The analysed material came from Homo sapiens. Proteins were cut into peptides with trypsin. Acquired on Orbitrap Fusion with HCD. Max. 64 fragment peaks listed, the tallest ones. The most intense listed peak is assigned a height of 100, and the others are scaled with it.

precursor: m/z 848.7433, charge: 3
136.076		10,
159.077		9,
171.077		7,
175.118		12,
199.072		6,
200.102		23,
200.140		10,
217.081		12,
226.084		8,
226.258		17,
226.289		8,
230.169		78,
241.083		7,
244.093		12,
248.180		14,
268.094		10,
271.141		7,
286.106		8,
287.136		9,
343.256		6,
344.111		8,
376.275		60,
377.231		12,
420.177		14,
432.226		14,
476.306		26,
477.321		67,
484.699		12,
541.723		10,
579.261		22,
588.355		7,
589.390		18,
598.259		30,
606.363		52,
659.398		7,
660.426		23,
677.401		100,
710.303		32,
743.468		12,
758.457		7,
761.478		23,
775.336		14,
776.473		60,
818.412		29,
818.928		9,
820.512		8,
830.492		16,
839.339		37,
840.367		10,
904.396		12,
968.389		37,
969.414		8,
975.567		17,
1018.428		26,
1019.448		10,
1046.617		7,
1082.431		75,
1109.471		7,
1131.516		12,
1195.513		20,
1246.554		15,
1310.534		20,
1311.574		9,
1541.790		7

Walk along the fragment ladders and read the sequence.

Charge 3+ and m/z 848.7433 put the neutral mass of the precursor at 2543.208 Da.

In the y series, reading runs from the C-terminus and begins at water plus a proton (19.018):
y1 376.275: +357.257 = K(+229.16)
y2 477.321: +101.046 = T
y3 606.363: +129.042 = E
y4 677.401: +71.038 = A
y5 776.473: +99.072 = V
y7 975.567: +199.094 = a gap, perhaps A + Q
Final y -> MH+: 1568.65 = an open gap

b ladder from the N-terminus, baseline proton = 1.007:
b2 432.226: +431.219 = a gap, perhaps D + S, after taking off the terminal +229.16
b3 579.261: +147.035 = M(+15.99)
b4 710.303: +131.042 = M
b5 839.339: +129.036 = E
b6 968.389: +129.050 = E
b7 1082.431: +114.042 = N
b8 1195.513: +113.082 = L/I
b9 1310.534: +115.021 = D

b 1310.534 plus y 975.567 differs from the neutral mass plus two protons by 259.12 = an open gap

Putting the steps together: <gap 431.219>M[+15.9949]MEENLD<gap 259.12><gap 199.094>VAETK[+229.1629]. This is not a full sequence. L stands for leucine or isoleucine, which have the same mass.

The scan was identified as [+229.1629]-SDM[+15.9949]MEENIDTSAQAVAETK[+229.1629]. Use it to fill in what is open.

431.219 = [+229.1629]-SD (calculated 431.222)
259.12 = TSA (calculated 259.117)
199.094 = QA (calculated 199.096)
Calculated mass 2543.214 Da; observed 2543.208 Da.

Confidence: 98%
Identified fragments:
- internal-SA, 159.077
- internal-DT-H2O, 199.072
- internal-AQ, 200.102
- internal-DT, 217.081
- internal-EN-H2O, 226.084
- whole tag, 230.169
- internal-EN, 244.093
- internal-AQA, 271.141
- internal-SAQ, 287.136
- y1, 376.275
- b2, 432.226
- y2, 477.321
- b3, 579.261
- y3-H2O, 588.355
- y3, 606.363
- y4-H2O, 659.398
- y4, 677.401
- b4, 710.303
- y5-H2O, 758.457
- y5, 776.473
- b5, 839.339
- b6, 968.389
- y7, 975.567
- b7-CH4SO, 1018.428
- b7, 1082.431
- b8-CH4SO, 1131.516
- b8, 1195.513
- b9, 1310.534